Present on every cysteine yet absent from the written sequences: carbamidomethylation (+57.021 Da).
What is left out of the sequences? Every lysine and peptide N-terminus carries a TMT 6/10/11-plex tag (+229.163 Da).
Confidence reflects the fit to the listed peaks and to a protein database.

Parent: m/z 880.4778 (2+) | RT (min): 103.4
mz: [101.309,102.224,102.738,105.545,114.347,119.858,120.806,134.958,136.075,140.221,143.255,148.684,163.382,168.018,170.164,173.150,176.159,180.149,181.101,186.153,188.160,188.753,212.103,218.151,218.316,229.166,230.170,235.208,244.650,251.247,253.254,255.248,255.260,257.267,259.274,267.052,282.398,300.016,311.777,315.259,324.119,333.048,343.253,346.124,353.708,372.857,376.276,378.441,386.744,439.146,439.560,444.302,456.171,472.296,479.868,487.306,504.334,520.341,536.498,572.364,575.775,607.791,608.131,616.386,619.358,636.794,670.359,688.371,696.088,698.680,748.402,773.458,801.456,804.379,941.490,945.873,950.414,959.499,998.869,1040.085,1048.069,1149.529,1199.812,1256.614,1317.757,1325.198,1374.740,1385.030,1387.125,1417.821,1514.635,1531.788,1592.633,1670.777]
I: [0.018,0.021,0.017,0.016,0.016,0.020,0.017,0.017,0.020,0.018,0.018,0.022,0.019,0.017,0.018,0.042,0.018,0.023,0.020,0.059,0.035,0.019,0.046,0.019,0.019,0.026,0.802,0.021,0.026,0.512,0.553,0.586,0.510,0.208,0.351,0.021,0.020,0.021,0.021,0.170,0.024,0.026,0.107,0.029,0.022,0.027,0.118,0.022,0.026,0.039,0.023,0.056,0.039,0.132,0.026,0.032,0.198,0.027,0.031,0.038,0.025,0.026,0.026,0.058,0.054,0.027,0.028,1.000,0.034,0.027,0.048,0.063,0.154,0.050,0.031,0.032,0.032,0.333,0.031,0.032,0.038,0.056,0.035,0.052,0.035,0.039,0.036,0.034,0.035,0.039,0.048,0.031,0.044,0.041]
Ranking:
1) IETDIPNEDQK 99%
Mods: only the fixed ones | Chemical formula: C70[13C]8H128N16[15N]2O27 | Precursor error: +0.3 ppm | Share of listed intensity explained: 42% | Neutral mass: 1758.941 Da | Peptide ends: one end was not made by the enzyme
Fragment annotation: 230.170 = cleaved tag; 315.259 = a1; 343.253 = b1; 346.124 = int ETD; 376.276 = y1; 444.302 = a2; 456.171 = int PNED; 472.296 = b2; 487.306 = y2-NH3; 504.334 = y2; 619.358 = y3; 670.359 = b4-H2O; 688.371 = b4; 748.402 = y4; 773.458 = a5; 801.456 = b5; 941.490 = y6-H2O; 959.499 = y6; 1256.614 = b9

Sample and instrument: The sample is from Mytilus galloprovincialis. The sample: material: oocytes; multiplexed conditions: seawater control, DMSO 1.5 M, ethylene glycol 1.5 M, each cryoprotectant with flash freezing or monitored slow freezing; fraction: 1. Protease for the digest: trypsin. Instrument: LTQ Orbitrap Elite.